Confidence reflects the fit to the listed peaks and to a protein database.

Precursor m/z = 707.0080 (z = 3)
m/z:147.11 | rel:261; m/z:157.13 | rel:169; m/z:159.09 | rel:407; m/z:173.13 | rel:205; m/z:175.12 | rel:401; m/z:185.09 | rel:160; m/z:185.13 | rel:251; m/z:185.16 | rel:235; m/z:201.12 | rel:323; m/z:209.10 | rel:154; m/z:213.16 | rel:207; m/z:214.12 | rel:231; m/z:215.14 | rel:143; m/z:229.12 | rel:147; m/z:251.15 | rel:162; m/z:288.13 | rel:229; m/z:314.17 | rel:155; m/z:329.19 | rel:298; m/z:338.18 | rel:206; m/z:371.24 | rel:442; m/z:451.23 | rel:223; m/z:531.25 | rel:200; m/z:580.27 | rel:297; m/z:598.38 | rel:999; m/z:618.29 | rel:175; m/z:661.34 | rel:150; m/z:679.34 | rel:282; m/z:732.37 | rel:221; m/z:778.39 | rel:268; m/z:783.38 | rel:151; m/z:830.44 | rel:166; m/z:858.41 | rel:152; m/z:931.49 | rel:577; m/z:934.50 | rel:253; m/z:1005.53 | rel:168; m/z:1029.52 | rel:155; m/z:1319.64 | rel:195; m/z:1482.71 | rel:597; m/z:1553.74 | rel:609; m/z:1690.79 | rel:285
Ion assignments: 598.38 is y5 | 1553.74 is y13 | 1482.71 is y12 | 159.09 is immonium W | 175.12 is y1 | 329.19 is y3 | 1690.79 is y14 | 288.13 is a2 | 1319.64 is y11 | 1029.52 is y9-NH3
Top hit: EWLHAYSWDFADLRPGR
Conf.: 90%
Formula: C99H135N27O26 | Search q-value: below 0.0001 | Taxon: Schistosoma mansoni | Neutral mass: 2118.002 Da | Stretches of unproven order: E1-L3, S7-D12, L13-R14, P15-G16

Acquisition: Source species: Schistosoma mansoni. Experimental condition: material: male posterior third (back end); time: adult, 45 days after mouse infection; sex: male. Enzyme: trypsin.